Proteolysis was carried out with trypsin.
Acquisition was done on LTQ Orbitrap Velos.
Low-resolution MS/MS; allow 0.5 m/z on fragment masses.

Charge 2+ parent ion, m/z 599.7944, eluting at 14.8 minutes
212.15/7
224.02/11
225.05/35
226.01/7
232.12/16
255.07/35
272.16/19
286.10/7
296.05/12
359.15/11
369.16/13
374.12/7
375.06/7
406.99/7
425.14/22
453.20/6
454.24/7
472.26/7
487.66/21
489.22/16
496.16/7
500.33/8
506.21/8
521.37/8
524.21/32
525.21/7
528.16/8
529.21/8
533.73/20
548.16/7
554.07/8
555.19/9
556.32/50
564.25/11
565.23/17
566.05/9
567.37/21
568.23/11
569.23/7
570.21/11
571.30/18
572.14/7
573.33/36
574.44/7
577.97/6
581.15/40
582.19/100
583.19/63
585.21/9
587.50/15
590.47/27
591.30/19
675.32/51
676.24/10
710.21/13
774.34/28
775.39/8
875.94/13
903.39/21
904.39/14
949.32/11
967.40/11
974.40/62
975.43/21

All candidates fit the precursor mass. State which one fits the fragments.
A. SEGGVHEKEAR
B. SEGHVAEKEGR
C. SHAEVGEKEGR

SHAEVGEKEGR, choice C.

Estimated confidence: near certain
Matched peaks:
m/z 225.05: b2
m/z 232.12: y2
m/z 296.05: b3
m/z 406.99: b4-H2O
m/z 425.14: b4
m/z 472.26: y4-NH3
m/z 487.66: y9^2
m/z 489.22: y4
m/z 496.16: a5
m/z 506.21: b5-H2O
m/z 524.21: b5
m/z 525.21: b5+i
m/z 556.32: y10^2
m/z 581.15: b6
m/z 675.32: y6
m/z 676.24: y6+i
m/z 710.21: b7
m/z 774.34: y7
m/z 775.39: y7+i
m/z 903.39: y8
m/z 904.39: y8+i
m/z 949.32: b9-H2O
m/z 967.40: b9
m/z 974.40: y9
m/z 975.43: y9+i